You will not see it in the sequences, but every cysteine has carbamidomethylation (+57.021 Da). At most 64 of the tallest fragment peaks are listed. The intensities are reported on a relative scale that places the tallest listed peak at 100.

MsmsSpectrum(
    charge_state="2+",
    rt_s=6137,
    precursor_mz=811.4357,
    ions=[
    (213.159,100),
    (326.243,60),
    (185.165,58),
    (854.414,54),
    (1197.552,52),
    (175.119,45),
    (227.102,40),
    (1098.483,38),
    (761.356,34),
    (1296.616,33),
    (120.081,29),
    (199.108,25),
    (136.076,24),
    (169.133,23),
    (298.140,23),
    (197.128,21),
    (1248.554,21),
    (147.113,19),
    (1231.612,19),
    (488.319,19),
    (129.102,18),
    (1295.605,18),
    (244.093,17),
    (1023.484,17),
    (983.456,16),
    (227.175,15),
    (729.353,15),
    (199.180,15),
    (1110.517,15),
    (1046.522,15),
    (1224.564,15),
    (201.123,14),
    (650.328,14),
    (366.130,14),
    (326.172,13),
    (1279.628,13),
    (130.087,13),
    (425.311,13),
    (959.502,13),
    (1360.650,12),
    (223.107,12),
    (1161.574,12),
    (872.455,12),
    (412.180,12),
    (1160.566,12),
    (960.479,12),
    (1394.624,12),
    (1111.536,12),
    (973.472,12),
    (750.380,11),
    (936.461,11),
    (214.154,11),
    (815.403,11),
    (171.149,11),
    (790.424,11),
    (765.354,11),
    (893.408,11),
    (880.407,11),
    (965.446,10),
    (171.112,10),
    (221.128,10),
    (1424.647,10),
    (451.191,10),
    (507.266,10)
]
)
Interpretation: VLLVVDEPHTDWAK [almost certain]
Formula: C75H116N18O22
Monoisotopic mass: 1620.8512 Da
Precursor error: +3.5 ppm
Backbone bonds with an ion: 7 of 13
From protein: Synapsin-2 (Syn2, Q64332)
Organism: Mus musculus
Measured neutral mass: 1620.857 Da
Labelled peaks:
y1-H2O: 129.102
y1-NH3: 130.087
y1: 147.113
a2: 185.165
y2-NH3: 201.123
b2: 213.159
b3: 326.243
b4: 425.311
int(PHTD): 451.191
y7: 854.414
y8-H2O: 965.446
y8: 983.456
y9: 1098.483
y10: 1197.552
y11: 1296.616

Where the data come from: Species sampled: Mus musculus. Conditions of this sample: genotype: wild type. The proteins underwent trypsin digestion. Fragmentation was carried out by HCD, with Q Exactive Plus as the instrument.